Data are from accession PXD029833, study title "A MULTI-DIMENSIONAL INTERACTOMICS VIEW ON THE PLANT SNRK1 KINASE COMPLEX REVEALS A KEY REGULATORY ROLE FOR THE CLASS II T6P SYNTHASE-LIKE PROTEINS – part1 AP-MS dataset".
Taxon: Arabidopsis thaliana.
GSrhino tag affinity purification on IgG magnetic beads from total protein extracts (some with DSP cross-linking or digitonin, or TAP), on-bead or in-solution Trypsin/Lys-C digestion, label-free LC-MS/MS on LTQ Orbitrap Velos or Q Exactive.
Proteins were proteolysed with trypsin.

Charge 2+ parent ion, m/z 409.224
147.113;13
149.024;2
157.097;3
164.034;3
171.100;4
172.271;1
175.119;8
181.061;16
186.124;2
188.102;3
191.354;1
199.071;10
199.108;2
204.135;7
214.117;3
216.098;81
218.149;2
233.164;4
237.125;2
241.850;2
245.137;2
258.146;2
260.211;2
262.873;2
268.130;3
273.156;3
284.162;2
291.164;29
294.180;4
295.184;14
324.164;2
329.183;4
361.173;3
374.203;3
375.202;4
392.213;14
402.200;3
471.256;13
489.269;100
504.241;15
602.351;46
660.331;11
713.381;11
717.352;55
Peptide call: SQIPTSGK
Estimated confidence: 0.99
Mods: none; Matched intensity: 67%; Observed mass: 816.433 Da; Order not fixed by the main ion series: S1-Q2
Ion assignments:
ion	m/z
y(1)	147.113
y(2)	204.135
y(3)	291.164
y(4)	392.213
y(5)	489.269
y(5)++	245.137
y(6)	602.351
b(2)	216.098
b(3)	329.183
y(2)-H2O	186.124
y(3)-H2O	273.156
y(4)-H2O	374.203
y(5)-H2O	471.256
y(7)-NH3	713.381
b(2)-NH3	199.071
a(2)	188.102
int(PT)	199.108